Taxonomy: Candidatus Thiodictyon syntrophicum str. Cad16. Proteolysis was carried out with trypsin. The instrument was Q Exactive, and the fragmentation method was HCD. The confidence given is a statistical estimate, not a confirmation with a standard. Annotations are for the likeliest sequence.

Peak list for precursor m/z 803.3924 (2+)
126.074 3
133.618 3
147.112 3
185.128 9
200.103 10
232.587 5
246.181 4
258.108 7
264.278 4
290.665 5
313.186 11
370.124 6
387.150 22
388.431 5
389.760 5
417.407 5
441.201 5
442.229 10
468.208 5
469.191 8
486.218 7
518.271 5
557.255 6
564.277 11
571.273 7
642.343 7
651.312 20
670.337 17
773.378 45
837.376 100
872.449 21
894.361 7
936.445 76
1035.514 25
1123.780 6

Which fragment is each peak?
147.112 is y1 | 246.181 is y2 | 564.277 is y6 | 651.312 is y7 | 837.376 is y9 | 936.445 is y10 | 1035.514 is y11 | 185.128 is b2 | 313.186 is b3 | 442.229 is b4 | 571.273 is b5 | 670.337 is b6 | 773.378 is y9-CH4SO | 872.449 is y10-CH4SO | 642.343 is a6 | 200.103 is int AQ | 258.108 is int QE | 387.150 is int QEE | 486.218 is int QEEV

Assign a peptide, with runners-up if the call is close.
LAQEEVVGESGGGM[+15.9949]VK
Confidence in the match: almost certain, 99%

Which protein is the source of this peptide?
Nucleoid-associated protein THSYN_15640 (THSYN_15640, A0A2K8U9H9), residues 26 to 41.

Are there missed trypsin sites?
None present.

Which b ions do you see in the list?
b2, b3, b4, b5 and b6.